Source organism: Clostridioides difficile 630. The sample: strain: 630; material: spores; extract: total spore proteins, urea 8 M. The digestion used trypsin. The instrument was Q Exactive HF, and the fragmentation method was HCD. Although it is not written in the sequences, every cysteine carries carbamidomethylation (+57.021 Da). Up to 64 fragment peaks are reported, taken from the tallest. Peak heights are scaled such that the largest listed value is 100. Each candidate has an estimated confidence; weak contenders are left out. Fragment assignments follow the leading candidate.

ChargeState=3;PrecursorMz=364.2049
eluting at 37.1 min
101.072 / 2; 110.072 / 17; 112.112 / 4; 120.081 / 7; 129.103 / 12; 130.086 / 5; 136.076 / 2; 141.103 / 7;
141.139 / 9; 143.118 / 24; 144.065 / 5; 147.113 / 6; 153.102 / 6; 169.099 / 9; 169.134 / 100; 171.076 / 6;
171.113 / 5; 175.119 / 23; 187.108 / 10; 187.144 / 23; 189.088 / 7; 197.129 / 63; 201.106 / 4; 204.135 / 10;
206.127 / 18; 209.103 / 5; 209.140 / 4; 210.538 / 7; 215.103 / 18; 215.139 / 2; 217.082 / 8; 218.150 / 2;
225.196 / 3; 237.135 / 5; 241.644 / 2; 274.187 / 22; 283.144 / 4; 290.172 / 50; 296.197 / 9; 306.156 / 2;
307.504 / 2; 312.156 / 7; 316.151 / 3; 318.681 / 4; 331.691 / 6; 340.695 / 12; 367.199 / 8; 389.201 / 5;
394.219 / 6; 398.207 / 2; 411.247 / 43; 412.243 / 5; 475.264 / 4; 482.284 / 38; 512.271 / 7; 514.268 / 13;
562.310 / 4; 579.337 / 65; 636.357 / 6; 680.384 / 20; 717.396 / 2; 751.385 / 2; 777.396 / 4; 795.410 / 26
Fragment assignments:
| m/z | ion |
|---|---|
| 110.072 | H immonium |
| 141.103 | internal-PA-28 |
| 143.118 | internal-AV-28 |
| 169.099 | internal-PA |
| 169.134 | a2 |
| 171.113 | internal-AV |
| 175.119 | y1 |
| 187.108 | internal-VD-28 |
| 189.088 | internal-DT-28 |
| 197.129 | b2 |
| 206.127 | y3(2+) |
| 209.103 | internal-AH |
| 209.140 | internal-HV-28 |
| 215.103 | internal-VD |
| 217.082 | internal-DT |
| 237.135 | internal-HV |
| 241.644 | y4(2+) |
| 274.187 | y2 |
| 290.172 | y5(2+) |
| 296.197 | b3 |
| 306.156 | internal-PAH |
| 316.151 | internal-VDT |
| 331.691 | y6-18(2+) |
| 340.695 | y6(2+) |
| 389.201 | y7-18(2+) |
| 394.219 | y3-17 |
| 398.207 | y7(2+) |
| 411.247 | y3 |
| 482.284 | y4 |
| 512.271 | b5 |
| 562.310 | y5-17 |
| 579.337 | y5 |
| 680.384 | y6 |
| 777.396 | y7-18 |
| 795.410 | y7 |
Rank 1: (+26)-VAVDTPAHVR 85%
Modified residues: an acetaldehyde adduct on the N-terminus; Theoretical neutral mass: 1089.5931 Da; Matched intensity: 79%; Cleavages seen: 8 of 9; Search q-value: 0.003; Protein: Ferredoxin/flavodoxin oxidoreductase,beta subunit (CD630_01170, Q18CK7); Position in protein: 176-185; Taxon: Clostridioides difficile; Precursor neutral mass: 1089.593 Da; Stretches of unproven order: V1-A2